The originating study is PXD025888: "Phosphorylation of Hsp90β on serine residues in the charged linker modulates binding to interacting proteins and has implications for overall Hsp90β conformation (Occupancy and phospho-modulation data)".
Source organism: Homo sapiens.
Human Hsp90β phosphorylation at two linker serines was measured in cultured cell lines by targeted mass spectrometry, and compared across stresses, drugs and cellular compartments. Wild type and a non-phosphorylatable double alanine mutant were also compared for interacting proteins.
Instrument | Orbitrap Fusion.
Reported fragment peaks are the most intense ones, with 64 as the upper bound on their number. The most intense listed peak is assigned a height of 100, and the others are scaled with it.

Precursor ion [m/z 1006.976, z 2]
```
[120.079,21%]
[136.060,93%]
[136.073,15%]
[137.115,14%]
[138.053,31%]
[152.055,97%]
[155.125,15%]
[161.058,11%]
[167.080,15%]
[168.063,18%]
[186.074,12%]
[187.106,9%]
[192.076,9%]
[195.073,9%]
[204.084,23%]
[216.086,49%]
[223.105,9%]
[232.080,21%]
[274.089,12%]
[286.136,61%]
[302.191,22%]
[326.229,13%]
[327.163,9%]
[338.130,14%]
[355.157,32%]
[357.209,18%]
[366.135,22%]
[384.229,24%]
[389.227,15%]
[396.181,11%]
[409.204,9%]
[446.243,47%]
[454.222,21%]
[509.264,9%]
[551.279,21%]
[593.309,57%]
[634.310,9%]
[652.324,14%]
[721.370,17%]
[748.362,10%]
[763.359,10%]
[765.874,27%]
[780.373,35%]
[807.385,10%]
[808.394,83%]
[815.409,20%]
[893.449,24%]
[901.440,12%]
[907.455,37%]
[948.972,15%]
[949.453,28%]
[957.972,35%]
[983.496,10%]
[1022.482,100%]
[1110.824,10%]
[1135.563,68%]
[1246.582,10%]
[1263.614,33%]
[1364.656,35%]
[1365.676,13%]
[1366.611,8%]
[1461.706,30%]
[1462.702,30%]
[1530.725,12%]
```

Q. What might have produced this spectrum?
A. LGDVS[Phospho]PTQIDVSQFGSFK[Label:13C(6)15N(2)] 0.99

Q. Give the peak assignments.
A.
| m/z | ion |
|---|---|
| 120.079 | immonium F |
| 137.115 | y1-H2O |
| 155.125 | y1 |
| 187.106 | internal-VS |
| 286.136 | b3 |
| 302.191 | y2 |
| 327.163 | internal-PTQ |
| 389.227 | y3 |
| 446.243 | y4 |
| 454.222 | b5-H3PO4 |
| 551.279 | b6-H3PO4 |
| 593.309 | y5 |
| 652.324 | b7-H3PO4 |
| 721.370 | y6 |
| 765.874 | y14-H3PO4^2+ |
| 780.373 | b8-H3PO4 |
| 808.394 | y7 |
| 815.409 | y15-H3PO4^2+ |
| 893.449 | b9-H3PO4 |
| 901.440 | y17-H3PO4^2+ |
| 907.455 | y8 |
| 957.972 | parent-H3PO4^2+ |
| 1022.482 | y9 |
| 1135.563 | y10 |
| 1246.582 | y11-NH3 |
| 1263.614 | y11 |
| 1364.656 | y12 |
| 1365.676 | y12 iso1 |
| 1461.706 | y13 |
| 1462.702 | y13 iso1 |
| 1530.725 | y14-H3PO4 |

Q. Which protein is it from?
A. Microtubule-associated protein 1B (MAP1B, P46821), residues 1497 to 1514.